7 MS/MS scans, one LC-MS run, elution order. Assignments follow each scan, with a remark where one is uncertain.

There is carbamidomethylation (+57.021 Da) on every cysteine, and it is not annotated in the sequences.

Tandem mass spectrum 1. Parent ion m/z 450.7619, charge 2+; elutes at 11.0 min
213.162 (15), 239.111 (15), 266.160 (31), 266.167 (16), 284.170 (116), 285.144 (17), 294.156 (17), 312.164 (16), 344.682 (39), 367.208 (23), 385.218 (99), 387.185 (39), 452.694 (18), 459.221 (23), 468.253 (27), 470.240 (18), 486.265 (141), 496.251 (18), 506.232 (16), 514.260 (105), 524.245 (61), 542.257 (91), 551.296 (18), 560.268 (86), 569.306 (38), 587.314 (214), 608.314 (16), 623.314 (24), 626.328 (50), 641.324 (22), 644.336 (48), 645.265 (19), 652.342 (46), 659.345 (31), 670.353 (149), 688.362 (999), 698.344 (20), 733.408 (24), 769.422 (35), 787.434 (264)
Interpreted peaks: nothing assigned
Best candidate: no confident match

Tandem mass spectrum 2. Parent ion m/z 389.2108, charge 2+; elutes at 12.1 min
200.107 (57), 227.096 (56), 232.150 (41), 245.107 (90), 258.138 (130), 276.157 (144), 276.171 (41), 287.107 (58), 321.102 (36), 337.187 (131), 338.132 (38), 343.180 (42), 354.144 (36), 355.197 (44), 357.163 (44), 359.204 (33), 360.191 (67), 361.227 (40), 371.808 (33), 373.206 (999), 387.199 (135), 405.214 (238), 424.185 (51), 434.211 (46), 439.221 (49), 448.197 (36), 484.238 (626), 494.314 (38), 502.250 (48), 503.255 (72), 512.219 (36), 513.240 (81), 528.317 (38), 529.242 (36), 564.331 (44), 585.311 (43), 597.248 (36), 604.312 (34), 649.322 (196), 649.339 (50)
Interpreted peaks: nothing assigned
Best candidate: unidentified

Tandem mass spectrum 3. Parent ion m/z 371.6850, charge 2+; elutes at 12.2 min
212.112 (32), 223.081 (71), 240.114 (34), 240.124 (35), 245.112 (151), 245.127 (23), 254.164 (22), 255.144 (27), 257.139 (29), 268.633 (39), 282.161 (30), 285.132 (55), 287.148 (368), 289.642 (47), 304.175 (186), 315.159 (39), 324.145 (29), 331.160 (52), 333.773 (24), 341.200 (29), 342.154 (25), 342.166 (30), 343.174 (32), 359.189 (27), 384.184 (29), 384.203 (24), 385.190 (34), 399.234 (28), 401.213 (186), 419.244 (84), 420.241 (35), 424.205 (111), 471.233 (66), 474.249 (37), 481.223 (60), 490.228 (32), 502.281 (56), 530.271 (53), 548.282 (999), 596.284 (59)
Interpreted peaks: nothing assigned
Best candidate: no confident match

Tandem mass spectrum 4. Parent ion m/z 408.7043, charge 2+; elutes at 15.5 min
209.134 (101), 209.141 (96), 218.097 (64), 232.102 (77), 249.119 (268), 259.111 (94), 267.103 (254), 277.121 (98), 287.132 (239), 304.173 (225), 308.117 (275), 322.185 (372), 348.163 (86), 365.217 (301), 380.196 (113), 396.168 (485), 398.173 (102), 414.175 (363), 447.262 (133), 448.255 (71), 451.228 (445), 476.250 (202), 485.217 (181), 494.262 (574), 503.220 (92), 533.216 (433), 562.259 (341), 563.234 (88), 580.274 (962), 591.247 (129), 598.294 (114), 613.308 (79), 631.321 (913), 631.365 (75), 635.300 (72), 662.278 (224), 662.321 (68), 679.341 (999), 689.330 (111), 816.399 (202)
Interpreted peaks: nothing assigned
Best candidate: no peptide assigned

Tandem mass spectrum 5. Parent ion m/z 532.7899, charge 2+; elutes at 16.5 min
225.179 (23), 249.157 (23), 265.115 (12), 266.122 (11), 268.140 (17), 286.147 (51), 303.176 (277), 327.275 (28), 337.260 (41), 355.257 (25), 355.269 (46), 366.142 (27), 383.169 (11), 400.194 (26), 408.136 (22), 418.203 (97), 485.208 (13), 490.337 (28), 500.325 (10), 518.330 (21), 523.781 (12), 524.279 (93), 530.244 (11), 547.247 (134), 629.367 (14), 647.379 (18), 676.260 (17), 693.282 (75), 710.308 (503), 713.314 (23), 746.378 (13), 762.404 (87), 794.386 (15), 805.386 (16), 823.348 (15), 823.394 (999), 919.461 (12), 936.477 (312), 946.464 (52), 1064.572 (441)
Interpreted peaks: nothing assigned
Best candidate: unidentified

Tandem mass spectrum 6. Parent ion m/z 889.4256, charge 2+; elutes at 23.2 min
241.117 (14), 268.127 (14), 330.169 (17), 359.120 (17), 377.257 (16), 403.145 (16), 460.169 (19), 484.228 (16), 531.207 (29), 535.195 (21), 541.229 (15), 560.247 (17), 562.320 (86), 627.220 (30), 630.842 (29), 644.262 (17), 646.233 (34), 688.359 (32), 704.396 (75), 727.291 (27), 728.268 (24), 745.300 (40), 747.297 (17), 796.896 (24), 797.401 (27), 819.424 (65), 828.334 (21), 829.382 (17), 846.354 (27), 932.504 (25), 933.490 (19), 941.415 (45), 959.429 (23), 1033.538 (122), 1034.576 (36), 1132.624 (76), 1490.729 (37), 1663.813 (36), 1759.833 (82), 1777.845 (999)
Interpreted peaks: nothing assigned
Best candidate: no confident match

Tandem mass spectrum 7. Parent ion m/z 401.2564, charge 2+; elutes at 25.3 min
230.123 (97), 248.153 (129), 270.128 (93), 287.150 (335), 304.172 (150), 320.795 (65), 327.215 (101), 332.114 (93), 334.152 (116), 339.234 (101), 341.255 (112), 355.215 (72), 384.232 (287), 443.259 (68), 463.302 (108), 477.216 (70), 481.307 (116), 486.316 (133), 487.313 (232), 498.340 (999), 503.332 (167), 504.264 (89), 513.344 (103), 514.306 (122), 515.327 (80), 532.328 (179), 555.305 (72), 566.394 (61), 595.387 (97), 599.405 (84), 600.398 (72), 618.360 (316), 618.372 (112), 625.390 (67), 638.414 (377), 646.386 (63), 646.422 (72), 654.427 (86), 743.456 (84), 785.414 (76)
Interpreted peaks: nothing assigned
Best candidate: no peptide assigned

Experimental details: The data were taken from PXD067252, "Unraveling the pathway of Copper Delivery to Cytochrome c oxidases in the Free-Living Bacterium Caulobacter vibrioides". Species sampled: Caulobacter vibrioides NA1000. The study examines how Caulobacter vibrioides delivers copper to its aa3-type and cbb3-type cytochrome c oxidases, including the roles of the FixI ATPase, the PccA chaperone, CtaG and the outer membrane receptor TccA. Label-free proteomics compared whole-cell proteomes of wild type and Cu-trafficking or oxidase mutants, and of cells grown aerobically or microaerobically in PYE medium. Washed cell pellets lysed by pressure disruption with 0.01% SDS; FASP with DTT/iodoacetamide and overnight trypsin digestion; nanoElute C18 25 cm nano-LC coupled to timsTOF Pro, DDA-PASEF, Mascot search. Recorded for this sample: strain: NA1000; material: whole cells. enzyme=trypsin. The instrument in this experiment was timsTOF Pro.